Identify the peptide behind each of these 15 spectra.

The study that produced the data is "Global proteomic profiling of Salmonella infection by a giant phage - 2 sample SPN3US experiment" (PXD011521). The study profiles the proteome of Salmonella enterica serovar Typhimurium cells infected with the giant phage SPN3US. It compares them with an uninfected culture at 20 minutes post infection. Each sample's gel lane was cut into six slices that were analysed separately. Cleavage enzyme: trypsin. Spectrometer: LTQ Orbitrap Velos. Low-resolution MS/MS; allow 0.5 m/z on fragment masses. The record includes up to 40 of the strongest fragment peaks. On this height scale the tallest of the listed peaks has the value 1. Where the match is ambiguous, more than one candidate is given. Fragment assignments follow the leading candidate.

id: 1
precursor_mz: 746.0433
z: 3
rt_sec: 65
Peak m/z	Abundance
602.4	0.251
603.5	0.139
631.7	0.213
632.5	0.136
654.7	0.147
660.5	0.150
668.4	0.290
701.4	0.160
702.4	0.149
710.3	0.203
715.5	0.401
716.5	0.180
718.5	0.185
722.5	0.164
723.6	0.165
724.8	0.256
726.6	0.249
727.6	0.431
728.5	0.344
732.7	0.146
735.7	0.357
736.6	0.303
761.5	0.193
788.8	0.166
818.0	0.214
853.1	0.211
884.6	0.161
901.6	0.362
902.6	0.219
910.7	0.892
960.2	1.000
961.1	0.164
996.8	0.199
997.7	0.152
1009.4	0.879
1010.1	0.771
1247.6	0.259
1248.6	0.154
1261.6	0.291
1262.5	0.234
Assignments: y6+ = 602.4, y7+ +I = 715.5, y9+ +GE = 901.6, y14++ = 788.8, y15++ +Q = 853.1, y16++ +D = 910.7, y17++ +V = 960.2, y18++ +V = 1009.4, y19+++ +M(ox) = 722.5, b6+ = 660.5, b11++ = 668.4, b13++ +GE = 761.5, b14++ +I = 818.0, y9-NH3+ = 884.6, y7+ iso1 = 716.5, y9+ iso1 = 902.6
Top hit: AM(ox)VVDQFRDQEGEIVTGVVK
Confidence: strong, 90%

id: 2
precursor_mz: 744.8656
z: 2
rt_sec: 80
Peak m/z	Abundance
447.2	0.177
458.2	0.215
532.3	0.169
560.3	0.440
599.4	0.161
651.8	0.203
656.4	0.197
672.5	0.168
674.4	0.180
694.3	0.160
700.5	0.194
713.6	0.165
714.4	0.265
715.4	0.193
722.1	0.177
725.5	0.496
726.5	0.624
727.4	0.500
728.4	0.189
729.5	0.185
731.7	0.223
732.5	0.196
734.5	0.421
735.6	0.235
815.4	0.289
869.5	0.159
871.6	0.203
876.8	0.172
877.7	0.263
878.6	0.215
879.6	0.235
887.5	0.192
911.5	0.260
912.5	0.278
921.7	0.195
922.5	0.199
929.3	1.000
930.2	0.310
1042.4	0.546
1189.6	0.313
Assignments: y5+ = 599.4, y6+ +D = 714.4, y7+ +T = 815.4, y8+ +N = 929.3, y9+ +L = 1042.4, y10+ +F = 1189.6, y11++ +I = 651.8, b4+ = 447.2, b5+ +L = 560.3, b6+ +N = 674.4, y8-H2O+ = 911.5, y8-NH3+ = 912.5, b6-H2O+ = 656.4, a5+ = 532.3, y8+ iso1 = 930.2
Top hit: ADIFLNTDSFFAK
Confidence: very strong, 99%

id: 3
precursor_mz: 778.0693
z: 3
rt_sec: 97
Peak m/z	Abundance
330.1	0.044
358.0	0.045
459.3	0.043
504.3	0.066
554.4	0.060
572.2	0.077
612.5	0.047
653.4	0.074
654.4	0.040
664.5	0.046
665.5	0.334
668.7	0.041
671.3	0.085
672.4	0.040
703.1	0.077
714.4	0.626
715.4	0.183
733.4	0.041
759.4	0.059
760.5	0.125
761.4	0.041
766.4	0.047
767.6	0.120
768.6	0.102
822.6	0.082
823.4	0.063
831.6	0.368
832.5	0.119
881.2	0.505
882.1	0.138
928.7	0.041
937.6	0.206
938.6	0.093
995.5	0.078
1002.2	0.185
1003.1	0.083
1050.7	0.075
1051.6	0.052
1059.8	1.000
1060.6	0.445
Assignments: y12++ = 703.1, y13++ +E = 767.6, y14++ +Q = 831.6, y15++ +V = 881.2, y16++ +L = 937.6, y17++ +E = 1002.2, y18++ +D = 1059.8, b3+ +TLD = 330.1, b4+ +E = 459.3, b5+ +L = 572.2, b6+ +V = 671.3, b13++ = 714.4, y14-H2O++ = 822.6, y18-H2O++ = 1050.7, b5-H2O+ = 554.4, b6-H2O+ = 653.4, b6-H2O+ iso1 = 654.4, b6+ iso1 = 672.4
Top hit: TLDELVQEADVLTFHTPLYK
Confidence: strong, 90%

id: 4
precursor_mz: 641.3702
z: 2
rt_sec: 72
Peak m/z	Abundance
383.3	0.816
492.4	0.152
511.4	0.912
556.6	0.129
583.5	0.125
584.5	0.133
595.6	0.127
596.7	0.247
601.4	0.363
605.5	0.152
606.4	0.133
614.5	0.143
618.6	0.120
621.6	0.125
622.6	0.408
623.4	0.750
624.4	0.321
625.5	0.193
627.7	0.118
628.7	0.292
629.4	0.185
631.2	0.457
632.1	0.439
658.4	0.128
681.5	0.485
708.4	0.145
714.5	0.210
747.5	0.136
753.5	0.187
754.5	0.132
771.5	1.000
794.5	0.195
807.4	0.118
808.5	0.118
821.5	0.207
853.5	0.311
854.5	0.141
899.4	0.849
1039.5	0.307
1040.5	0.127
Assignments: y4+ = 383.3, y5+ +K = 511.4, y7+ +GL = 681.5, y8+ +L = 794.5, b6+ = 601.4, b7+ +G = 658.4, b8+ +L = 771.5, b9+ +K = 899.4, b8-H2O+ = 753.5
Top hit: DISTALGLKPPVA
Confidence: very strong, 99%

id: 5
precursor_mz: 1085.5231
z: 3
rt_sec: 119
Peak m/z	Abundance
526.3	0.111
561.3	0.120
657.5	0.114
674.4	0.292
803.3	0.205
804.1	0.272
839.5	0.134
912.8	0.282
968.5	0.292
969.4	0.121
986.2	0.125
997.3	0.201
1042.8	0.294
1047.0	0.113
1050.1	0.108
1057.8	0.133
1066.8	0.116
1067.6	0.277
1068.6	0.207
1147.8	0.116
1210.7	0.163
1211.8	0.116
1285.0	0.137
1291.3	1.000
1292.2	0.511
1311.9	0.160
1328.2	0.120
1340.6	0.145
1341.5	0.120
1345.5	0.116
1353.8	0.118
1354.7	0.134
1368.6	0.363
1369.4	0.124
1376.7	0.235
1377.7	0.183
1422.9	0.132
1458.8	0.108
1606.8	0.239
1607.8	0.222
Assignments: y4+ = 526.3, y7+ +DVV = 839.5, y8+ +E = 968.5, y9+ +V = 1067.6, y12+ +PVL = 1376.7, y22++ = 1291.3, y23++ +V = 1340.6, b6+ = 674.4, b13+ = 1458.8, b6-NH3+ = 657.5, y8+ iso1 = 969.4, y9+ iso1 = 1068.6, y12+ iso1 = 1377.7
Top hit: NLIAYVPQSEEVDWSFPVLVEDVVM(ox)M(ox)GR
Confidence: strong, 90%

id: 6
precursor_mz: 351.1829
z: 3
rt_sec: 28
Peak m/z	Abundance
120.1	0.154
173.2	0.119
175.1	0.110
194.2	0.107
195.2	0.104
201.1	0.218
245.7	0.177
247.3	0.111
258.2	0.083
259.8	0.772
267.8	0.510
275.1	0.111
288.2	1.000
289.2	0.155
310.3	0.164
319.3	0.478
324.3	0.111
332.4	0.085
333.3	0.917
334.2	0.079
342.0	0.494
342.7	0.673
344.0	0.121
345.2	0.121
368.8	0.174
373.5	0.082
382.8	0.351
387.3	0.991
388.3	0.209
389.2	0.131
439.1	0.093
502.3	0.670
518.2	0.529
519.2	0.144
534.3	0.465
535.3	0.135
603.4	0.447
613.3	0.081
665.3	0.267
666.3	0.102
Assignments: y1+ +R = 175.1, y2+ +L = 288.2, y3+ +V = 387.3, y3++ = 194.2, y4+ +F = 534.3, y4++ = 267.8, y5++ +E = 332.4, b2+ +HH = 275.1, b5+ +GGE = 518.2, b5++ = 259.8, b6+ +F = 665.3, b6++ = 333.3, b7++ +V = 382.8, b6-H2O++ = 324.3, immonium F = 120.1, y3+ iso1 = 388.3, b5+ iso1 = 519.2, y4+ iso1 = 535.3, b6+ iso1 = 666.3
Top hit: HHGGEFVLR
Confidence: very strong, 99%

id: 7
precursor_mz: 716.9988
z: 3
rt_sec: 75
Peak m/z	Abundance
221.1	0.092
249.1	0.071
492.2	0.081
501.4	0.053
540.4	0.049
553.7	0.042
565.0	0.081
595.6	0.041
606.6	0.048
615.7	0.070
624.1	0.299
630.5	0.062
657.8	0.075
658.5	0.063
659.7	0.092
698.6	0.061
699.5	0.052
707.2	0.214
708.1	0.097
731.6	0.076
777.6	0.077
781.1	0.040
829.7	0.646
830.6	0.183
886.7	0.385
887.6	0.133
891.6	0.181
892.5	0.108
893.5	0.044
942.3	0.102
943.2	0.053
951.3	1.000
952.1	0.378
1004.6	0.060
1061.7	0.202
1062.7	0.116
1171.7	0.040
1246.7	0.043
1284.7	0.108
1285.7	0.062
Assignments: y10++ = 565.0, y11++ +W = 657.8, y12++ +F = 731.6, y13++ +V = 781.1, y14++ +P = 829.7, y15++ +N = 886.7, y16++ +E = 951.3, b2+ +TF = 249.1, b4+ +EN = 492.2, y16-H2O++ = 942.3, b8-NH3+ = 1004.6, a2+ or y3++ = 221.1
Top hit: TFENPVFWGVDLSSEHER
Confidence: strong, 90%

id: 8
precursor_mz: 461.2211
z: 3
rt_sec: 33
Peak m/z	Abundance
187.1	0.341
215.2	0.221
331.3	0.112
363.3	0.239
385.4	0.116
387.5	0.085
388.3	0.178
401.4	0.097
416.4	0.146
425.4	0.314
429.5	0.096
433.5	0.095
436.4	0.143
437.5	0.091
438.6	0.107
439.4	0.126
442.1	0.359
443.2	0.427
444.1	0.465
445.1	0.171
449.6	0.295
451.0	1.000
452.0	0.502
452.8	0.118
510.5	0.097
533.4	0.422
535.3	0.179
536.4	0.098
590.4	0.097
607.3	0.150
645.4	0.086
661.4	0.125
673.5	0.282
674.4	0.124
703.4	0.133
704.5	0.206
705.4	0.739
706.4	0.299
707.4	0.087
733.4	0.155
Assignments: y3+ +SEK = 363.3, y5+ +GL = 533.4, y6+ +Q = 661.4, y6++ = 331.3, y7++ +N = 388.3, b4++ = 187.1, b6+ +AY = 607.3, b8++ +NQ = 425.4, b10++ +GL = 510.5
Top hit: IGSDAYNQGLSEK
Confidence: strong, 90%

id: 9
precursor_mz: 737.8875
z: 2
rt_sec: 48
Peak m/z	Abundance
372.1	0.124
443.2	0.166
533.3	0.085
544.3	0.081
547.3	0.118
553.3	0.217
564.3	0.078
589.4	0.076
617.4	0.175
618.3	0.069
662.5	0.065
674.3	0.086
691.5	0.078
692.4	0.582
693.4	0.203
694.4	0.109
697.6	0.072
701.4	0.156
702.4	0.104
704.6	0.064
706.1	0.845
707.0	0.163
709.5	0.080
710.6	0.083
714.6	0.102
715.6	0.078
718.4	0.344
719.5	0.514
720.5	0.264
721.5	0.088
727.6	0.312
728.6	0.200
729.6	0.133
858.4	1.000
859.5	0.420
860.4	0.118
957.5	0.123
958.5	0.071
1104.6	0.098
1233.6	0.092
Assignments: y4+ = 533.3, y5+ +E = 662.5, y7+ +PV = 858.4, y8+ +V = 957.5, y9+ +M(ox) = 1104.6, y9++ = 553.3, y10+ +E = 1233.6, y11++ +L = 674.3, b5+ = 617.4, a5+ = 589.4, b5+ iso1 = 618.3, y7+ iso1 = 859.5, y8+ iso1 = 958.5
Top hit: KLEM(ox)VPVEC(cam)VVR
Confidence: very strong, 99%

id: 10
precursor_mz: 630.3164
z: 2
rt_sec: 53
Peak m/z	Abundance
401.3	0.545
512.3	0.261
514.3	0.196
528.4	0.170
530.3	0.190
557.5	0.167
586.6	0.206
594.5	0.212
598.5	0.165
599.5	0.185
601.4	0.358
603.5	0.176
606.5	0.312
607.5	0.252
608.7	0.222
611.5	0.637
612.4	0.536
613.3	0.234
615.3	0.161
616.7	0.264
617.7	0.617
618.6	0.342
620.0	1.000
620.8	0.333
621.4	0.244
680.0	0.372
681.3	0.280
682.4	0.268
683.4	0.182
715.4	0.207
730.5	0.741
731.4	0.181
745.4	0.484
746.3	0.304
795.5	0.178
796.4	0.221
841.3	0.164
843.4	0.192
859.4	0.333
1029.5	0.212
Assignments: y3+ +PER = 401.3, y4+ +L = 514.3, y5+ +S = 601.4, y6+ +E = 730.5, y7+ +I = 843.4, y9+ +DA = 1029.5, b5+ = 530.3, b8+ +ESL = 859.4, b5-H2O+ = 512.3, b8-H2O+ = 841.3, precursor-H2O++ = 621.4, y6+ iso1 = 731.4
Top hit: VMDAIESLPER
Confidence: very strong, 99%

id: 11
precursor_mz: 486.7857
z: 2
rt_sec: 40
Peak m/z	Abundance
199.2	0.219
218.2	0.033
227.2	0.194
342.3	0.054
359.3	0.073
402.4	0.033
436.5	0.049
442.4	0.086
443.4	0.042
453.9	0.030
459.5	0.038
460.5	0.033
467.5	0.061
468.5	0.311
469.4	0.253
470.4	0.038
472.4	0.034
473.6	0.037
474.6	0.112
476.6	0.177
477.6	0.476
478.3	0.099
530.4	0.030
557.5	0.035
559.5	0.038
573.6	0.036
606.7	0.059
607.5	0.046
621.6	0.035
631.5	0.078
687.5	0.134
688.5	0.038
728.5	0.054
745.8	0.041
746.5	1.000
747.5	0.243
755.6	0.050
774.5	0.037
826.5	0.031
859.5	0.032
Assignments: y2+ +AK = 218.2, y4+ +AI = 402.4, y5+ +Q = 530.4, y6+ +T = 631.5, y7+ +D = 746.5, y8+ +I = 859.5, b2+ +LI = 227.2, b3+ +D = 342.3, b7+ = 755.6, b8+ +A = 826.5, y7-H2O+ = 728.5, a2+ = 199.2, precursor-H2O++ = 477.6, y7+ iso1 = 747.5
Top hit: LIDTQAIAK
Confidence: very strong, 99%

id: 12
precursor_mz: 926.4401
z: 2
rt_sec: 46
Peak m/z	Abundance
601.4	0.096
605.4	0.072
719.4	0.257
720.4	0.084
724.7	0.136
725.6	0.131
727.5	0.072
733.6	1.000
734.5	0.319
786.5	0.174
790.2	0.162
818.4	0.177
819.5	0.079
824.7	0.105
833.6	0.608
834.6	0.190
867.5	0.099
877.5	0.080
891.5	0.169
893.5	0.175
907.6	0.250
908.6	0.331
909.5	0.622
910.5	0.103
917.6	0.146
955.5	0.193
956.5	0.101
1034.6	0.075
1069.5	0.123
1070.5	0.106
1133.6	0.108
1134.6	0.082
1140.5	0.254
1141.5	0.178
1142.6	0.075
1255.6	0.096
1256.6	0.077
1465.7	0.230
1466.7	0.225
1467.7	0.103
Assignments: y5+ = 605.4, y6+ +N = 719.4, y7+ +V = 818.4, y8+ +H = 955.5, y9+ +N = 1069.5, y10+ +A = 1140.5, y11+ +D = 1255.6, y13+ +PL = 1465.7, y13++ = 733.6, y15++ +SL = 833.6, b10+ = 1034.6, b11+ +V = 1133.6, precursor-H2O++ = 917.6, y6+ iso1 = 720.4, y7+ iso1 = 819.5, y8+ iso1 = 956.5, y9+ iso1 = 1070.5, b11+ iso1 = 1134.6, y10+ iso1 = 1141.5, y11+ iso1 = 1256.6, y13+ iso1 = 1466.7
Top hit: ADSLPLDANHVNTEEAR
Confidence: very strong, 99%

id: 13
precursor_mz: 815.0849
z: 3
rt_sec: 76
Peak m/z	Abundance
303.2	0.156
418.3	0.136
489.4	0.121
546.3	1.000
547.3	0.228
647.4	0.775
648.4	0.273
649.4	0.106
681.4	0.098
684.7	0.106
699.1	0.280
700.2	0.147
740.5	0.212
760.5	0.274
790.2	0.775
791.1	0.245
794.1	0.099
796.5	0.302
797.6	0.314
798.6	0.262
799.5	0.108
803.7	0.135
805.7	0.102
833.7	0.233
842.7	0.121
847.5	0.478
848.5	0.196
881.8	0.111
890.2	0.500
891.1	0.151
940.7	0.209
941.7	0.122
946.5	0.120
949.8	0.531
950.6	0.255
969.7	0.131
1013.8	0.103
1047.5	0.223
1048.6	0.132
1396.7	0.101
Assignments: y2+ +QR = 303.2, y3+ +D = 418.3, y4+ +A = 489.4, y5+ +G = 546.3, y6+ +T = 647.4, y7+ +I = 760.5, y8+ +S = 847.5, y9+ +V = 946.5, y10+ +T = 1047.5, y17++ = 881.8, b6+ = 681.4, b7+ +D = 796.5, b13+ = 1396.7, b13++ = 699.1, b16++ +TVS = 842.7, b18++ +IT = 949.8, b20++ +GA = 1013.8, b14-H2O++ = 740.5, b15-H2O++ = 790.2, b16-H2O++ = 833.7, b17-H2O++ = 890.2, b18-H2O++ = 940.7, y5+ iso1 = 547.3, y6+ iso1 = 648.4, y8+ iso1 = 848.5, y10+ iso1 = 1048.6
Top hit: ITLPQQDPSLM(ox)GVTVSITGADQR
Confidence: very strong, 99%

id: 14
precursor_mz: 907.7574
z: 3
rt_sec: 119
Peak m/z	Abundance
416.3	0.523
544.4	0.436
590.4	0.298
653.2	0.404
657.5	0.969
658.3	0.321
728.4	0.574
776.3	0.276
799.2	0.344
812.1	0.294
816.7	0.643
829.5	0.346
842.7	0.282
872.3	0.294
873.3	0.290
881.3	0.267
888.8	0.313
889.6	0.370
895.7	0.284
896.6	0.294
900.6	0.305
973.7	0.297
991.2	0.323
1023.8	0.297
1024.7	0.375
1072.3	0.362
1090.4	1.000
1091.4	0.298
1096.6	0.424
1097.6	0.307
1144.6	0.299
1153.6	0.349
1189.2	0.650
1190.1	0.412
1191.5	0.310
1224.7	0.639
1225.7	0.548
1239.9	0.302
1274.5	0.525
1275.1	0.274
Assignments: y4+ = 416.3, y5+ +Q = 544.4, y6+ +L = 657.5, y7+ +A = 728.4, y8+ +T = 829.5, y11+ +EGE = 1144.6, y16++ = 816.7, y19++ +QSV = 973.7, b6+ = 776.3, b9+ +QSV = 1090.4, b10+ +T = 1191.5, b21++ = 1153.6, b22++ +A = 1189.2, b23++ +A = 1224.7, b24++ +V = 1274.5, b19-H2O++ = 1023.8, y6+ iso1 = 658.3, b9+ iso1 = 1091.4
Top hit: DDPDFWQSVTGSIEEGETALQAAVR
Confidence: strong, 90%

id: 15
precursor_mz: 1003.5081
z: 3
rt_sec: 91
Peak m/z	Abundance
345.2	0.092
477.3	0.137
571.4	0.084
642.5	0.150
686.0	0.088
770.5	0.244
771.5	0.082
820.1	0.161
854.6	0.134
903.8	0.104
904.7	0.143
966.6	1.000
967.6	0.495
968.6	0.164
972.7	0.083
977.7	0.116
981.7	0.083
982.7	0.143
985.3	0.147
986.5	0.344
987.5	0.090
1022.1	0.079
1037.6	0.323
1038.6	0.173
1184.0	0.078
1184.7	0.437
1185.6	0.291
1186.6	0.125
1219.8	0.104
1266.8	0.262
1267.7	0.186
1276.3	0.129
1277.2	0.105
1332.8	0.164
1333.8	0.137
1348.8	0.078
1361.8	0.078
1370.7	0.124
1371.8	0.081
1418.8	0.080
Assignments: y3+ +GLR = 345.2, y5+ +LL = 571.4, y8+ +GAA = 770.5, y10+ +PV = 966.6, y11+ +A = 1037.6, y12+ +M(ox) = 1184.7, y14+ +SV = 1370.7, y14++ = 686.0, y25++ = 1266.8, b4+ = 477.3, b15++ = 820.1, b18++ +SVM(ox) = 986.5, b19++ +A = 1022.1, b23++ = 1184.0, b24++ +A = 1219.8, b25++ +L = 1276.3, b26++ +L = 1332.8, b16-H2O++ = 854.6, b18-H2O++ = 977.7, y6+ or y13++ = 642.5, y8+ iso1 = 771.5, y10+ iso1 = 967.6, y11+ iso1 = 1038.6, y12+ iso1 = 1185.6, y14+ iso1 = 1371.8
Top hit: TLVYPANM(ox)TDSSTQLSVM(ox)APVGAALLGLR
Confidence: strong, 90%